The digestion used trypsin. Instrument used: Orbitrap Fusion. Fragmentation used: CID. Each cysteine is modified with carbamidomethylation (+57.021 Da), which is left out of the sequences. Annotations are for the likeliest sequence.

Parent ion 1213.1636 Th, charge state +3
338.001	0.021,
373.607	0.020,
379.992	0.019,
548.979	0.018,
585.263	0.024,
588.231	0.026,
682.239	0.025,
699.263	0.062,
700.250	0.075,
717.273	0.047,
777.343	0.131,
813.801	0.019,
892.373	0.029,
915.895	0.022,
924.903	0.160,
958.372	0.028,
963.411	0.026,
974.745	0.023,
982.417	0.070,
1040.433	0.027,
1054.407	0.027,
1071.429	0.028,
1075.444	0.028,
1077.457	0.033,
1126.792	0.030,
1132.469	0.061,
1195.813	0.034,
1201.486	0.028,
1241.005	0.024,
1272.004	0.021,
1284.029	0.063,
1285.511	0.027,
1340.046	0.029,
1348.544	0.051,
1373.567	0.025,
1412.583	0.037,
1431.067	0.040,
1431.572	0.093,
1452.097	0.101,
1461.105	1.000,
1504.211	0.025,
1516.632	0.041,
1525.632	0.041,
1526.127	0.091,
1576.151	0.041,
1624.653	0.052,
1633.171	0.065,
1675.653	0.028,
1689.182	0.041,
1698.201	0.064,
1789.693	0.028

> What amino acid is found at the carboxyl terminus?
Lysine, K.

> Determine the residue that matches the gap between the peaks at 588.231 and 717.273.
A residue mass of 129.043, that of glutamate (E), matches the observed gap of 129.042.

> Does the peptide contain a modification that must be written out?
No.

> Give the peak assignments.
777.343,y7
892.373,y8
963.411,y9
1077.457,y10
924.903,y17++
982.417,y18++
1075.444,y20++
1132.469,y21++
1284.029,y24++
1348.544,y25++
1412.583,y27++
1461.105,y28++
1525.632,y29++
1576.151,y30++
1633.171,y31++
588.231,b5
717.273,b6
1071.429,b10
1789.693,b17
1373.567,b26++
1431.067,b27++
1624.653,b31++
1689.182,b32++
915.895,y17-H2O++
1340.046,y25-NH3++
1452.097,y28-H2O++
1516.632,y29-H2O++
699.263,b6-H2O
700.250,b6-NH3
1054.407,b10-NH3
1272.004,b24-H2O++
1431.572,b27++ M+1
1526.127,y29++ M+1

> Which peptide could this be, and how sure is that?
NEENTEPGAESSENADDPNKDTSENADGQSDENK (confident)

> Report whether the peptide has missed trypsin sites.
The number of missed sites is 1: after K20.

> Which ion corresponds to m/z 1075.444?
m/z 1075.444 is identified as y20++, representing the last 20 residues (ADDPNKDTSENADGQSDENK), charge 2+.